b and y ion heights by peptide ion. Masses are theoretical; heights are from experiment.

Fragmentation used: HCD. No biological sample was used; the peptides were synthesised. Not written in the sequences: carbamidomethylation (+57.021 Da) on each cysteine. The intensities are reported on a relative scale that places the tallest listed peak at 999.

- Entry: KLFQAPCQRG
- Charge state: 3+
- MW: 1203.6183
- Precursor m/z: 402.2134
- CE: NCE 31
Product m/z | relative abundance | Annotation
195.131 | 7 | b3^2
232.140 | 33 | y2
242.186 | 64 | b2
259.160 | 12 | b4^2
260.618 | 6 | y4^2
309.145 | 315 | y5^2
360.199 | 205 | y3
389.255 | 124 | b3
517.313 | 62 | b4
520.230 | 651 | y4
588.350 | 50 | b5
617.282 | 999 | y5
688.320 | 57 | y6

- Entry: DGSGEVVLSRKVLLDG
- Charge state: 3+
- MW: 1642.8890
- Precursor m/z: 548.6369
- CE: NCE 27
Product m/z | relative abundance | Annotation
173.056 | 343 | b2
191.066 | 116 | y2
260.088 | 137 | b3
417.234 | 25 | y4
444.269 | 26 | y8^2
500.811 | 100 | y9^2
516.303 | 60 | y5
550.345 | 335 | y10^2
599.880 | 563 | y11^2
664.401 | 321 | y12^2
692.912 | 999 | y13^2
727.422 | 65 | b14^2
736.428 | 717 | y14^2
764.938 | 109 | y15^2
887.531 | 39 | y8
1000.615 | 47 | y9

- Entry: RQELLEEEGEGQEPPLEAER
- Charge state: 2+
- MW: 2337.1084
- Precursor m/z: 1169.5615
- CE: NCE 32
Product m/z | relative abundance | Annotation
175.119 | 281 | y1
285.167 | 51 | b2
304.162 | 21 | y2
375.199 | 224 | y3
414.210 | 135 | b3
504.241 | 25 | y4
527.294 | 51 | b4
640.378 | 54 | b5
714.378 | 32 | y6
769.420 | 178 | b6
811.431 | 999 | y7
898.463 | 121 | b7
940.473 | 48 | y8
1027.505 | 191 | b8
1084.527 | 26 | b9
1125.553 | 220 | y10
1213.570 | 208 | b10
1311.618 | 180 | y12
1398.650 | 59 | b12
1440.660 | 102 | y13
1527.692 | 587 | b13
1569.703 | 89 | y14
1924.913 | 30 | y17
1963.924 | 38 | b17

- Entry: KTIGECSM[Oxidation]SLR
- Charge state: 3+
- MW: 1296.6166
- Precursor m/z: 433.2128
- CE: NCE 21
Product m/z | relative abundance | Annotation
175.119 | 138 | y1
230.150 | 109 | b2
261.639 | 131 | y4^2
265.153 | 76 | b5^2
288.203 | 148 | y2
305.155 | 252 | y5^2
343.234 | 298 | b3
345.168 | 116 | b6^2
375.235 | 999 | y3
385.170 | 680 | y6^2
388.684 | 67 | b7^2
400.255 | 165 | b4
449.691 | 47 | y7^2
462.202 | 51 | b8^2
478.202 | 295 | y8^2
505.718 | 19 | b9^2
522.270 | 718 | y4
529.298 | 797 | b5
534.744 | 162 | y9^2
585.268 | 23 | y10^2
609.302 | 968 | y5
689.329 | 277 | b6
769.333 | 225 | y6
776.361 | 137 | b7
955.397 | 68 | y8

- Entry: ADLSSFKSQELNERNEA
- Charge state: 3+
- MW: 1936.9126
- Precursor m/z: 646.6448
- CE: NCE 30
Product m/z | relative abundance | Annotation
187.071 | 338 | b2
300.155 | 173 | b3
333.140 | 11 | y3
366.667 | 10 | y6^2
387.187 | 84 | b4
423.209 | 17 | y7^2
489.242 | 136 | y4
547.262 | 25 | b10^2
618.284 | 166 | y5
621.288 | 22 | b6
659.323 | 222 | y11^2
660.825 | 8 | b12^2
732.327 | 553 | y6
732.857 | 217 | y12^2
776.374 | 530 | y13^2
803.397 | 29 | b14^2
819.890 | 999 | y14^2
836.415 | 13 | b8
845.411 | 224 | y7
860.418 | 31 | b15^2
876.432 | 306 | y15^2
924.940 | 51 | b16^2
933.945 | 104 | y16^2
964.473 | 27 | b9
974.454 | 132 | y8
1093.516 | 75 | b10
1102.512 | 72 | y9
1189.544 | 233 | y10
1317.639 | 23 | y11

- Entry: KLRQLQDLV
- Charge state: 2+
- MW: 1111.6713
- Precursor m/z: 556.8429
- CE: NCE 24
Product m/z | relative abundance | Annotation
118.086 | 17 | y1
231.170 | 55 | y2
242.186 | 11 | b2
346.197 | 20 | y3
384.248 | 64 | b6^2
398.287 | 28 | b3
441.761 | 489 | b7^2
474.256 | 21 | y4
498.303 | 999 | b8^2
639.430 | 43 | b5
715.398 | 10 | y6
767.489 | 64 | b6
871.500 | 40 | y7
882.516 | 85 | b7
984.584 | 46 | y8
995.600 | 23 | b8

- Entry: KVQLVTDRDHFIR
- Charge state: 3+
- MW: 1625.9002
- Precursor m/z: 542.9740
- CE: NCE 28
Product m/z | relative abundance | Annotation
175.119 | 63 | y1
228.171 | 52 | b2
286.669 | 8 | y4^2
356.229 | 20 | b3
422.233 | 103 | y6^2
435.271 | 7 | y3
469.313 | 20 | b4
470.782 | 9 | b8^2
528.296 | 89 | b9^2
530.270 | 70 | y8^2
568.382 | 9 | b5
572.330 | 123 | y4
579.804 | 143 | y9^2
596.825 | 7 | b10^2
636.346 | 250 | y10^2
670.359 | 38 | b11^2
687.357 | 12 | y5
700.376 | 999 | y11^2
726.902 | 41 | b12^2
749.910 | 758 | y12^2
784.456 | 19 | b7

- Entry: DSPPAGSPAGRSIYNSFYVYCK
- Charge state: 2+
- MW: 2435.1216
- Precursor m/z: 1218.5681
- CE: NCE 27
Product m/z | relative abundance | Annotation
147.113 | 34 | y1
307.143 | 688 | y2
470.207 | 999 | y3
569.275 | 403 | y4
612.262 | 81 | b7
732.339 | 170 | y5
779.368 | 102 | b16^2
879.407 | 136 | y6
912.941 | 66 | y15^2
934.434 | 94 | b18^2
966.439 | 92 | y7
1080.482 | 147 | y8
1080.507 | 147 | b12
1117.539 | 200 | y20^2
1161.055 | 110 | y21^2
1356.654 | 109 | b14
1443.661 | 60 | y11
1824.874 | 73 | y15
1966.929 | 99 | b19
1968.927 | 119 | y17

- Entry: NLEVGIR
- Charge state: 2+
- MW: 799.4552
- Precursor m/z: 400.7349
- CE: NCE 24
Product m/z | relative abundance | Annotation
175.119 | 52 | y1
222.650 | 4 | y4^2
228.134 | 335 | b2
287.171 | 3 | y5^2
288.203 | 17 | y2
343.713 | 47 | y6^2
345.224 | 282 | y3
357.177 | 130 | b3
444.293 | 479 | y4
456.245 | 8 | b4
513.267 | 1 | b5
573.336 | 999 | y5
686.420 | 42 | y6

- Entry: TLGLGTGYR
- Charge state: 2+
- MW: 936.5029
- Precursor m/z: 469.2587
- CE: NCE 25
Product m/z | relative abundance | Annotation
175.119 | 6 | y1
215.139 | 265 | b2
272.160 | 145 | b3
333.682 | 6 | y6^2
338.182 | 3 | y2
362.193 | 5 | y7^2
385.245 | 24 | b4
395.204 | 23 | y3
418.735 | 27 | y8^2
442.266 | 4 | b5
496.251 | 38 | y4
553.273 | 297 | y5
666.357 | 71 | y6
723.378 | 999 | y7
836.462 | 17 | y8

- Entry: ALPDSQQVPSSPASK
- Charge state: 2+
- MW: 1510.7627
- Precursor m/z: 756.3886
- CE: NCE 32
Product m/z | relative abundance | Annotation
147.113 | 24 | y1
185.128 | 43 | b2
234.145 | 61 | y2
282.181 | 2 | b3
305.182 | 15 | y3
337.179 | 4 | y7^2
402.235 | 216 | y4
450.743 | 2 | y9^2
484.240 | 3 | b5
489.267 | 55 | y5
514.772 | 3 | y10^2
576.299 | 37 | y6
612.299 | 8 | b6
664.328 | 563 | y13^2
673.352 | 999 | y7
720.870 | 20 | y14^2
740.357 | 19 | b7
772.420 | 191 | y8
839.426 | 32 | b8
900.479 | 80 | y9
1028.537 | 24 | y10
1110.543 | 3 | b11
1115.569 | 67 | y11
1230.596 | 44 | y12
1327.649 | 78 | y13

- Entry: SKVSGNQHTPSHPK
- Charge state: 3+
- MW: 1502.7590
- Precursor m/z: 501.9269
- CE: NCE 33
Product m/z | relative abundance | Annotation
147.113 | 144 | y1
216.134 | 646 | b2
244.166 | 999 | y2
315.203 | 350 | b3
565.309 | 495 | y5
595.289 | 587 | y11^2
644.823 | 933 | y12^2
666.357 | 365 | y6
803.416 | 179 | y7

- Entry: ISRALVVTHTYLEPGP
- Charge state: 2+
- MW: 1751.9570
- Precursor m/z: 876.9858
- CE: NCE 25
Product m/z | relative abundance | Annotation
116.071 | 56 | y1
173.092 | 100 | y2
270.145 | 999 | y3
399.187 | 71 | y4
539.822 | 38 | b10^2
541.346 | 22 | b5
621.354 | 93 | b11^2
640.414 | 39 | b6
675.335 | 21 | y6
677.896 | 147 | b12^2
739.482 | 80 | b7
742.417 | 926 | b13^2
790.943 | 106 | b14^2
819.454 | 260 | b15^2
840.530 | 60 | b8
913.441 | 23 | y8
977.589 | 61 | b9
1014.489 | 39 | y9
1078.637 | 43 | b10
1241.700 | 56 | b11
1354.784 | 109 | b12
1483.827 | 510 | b13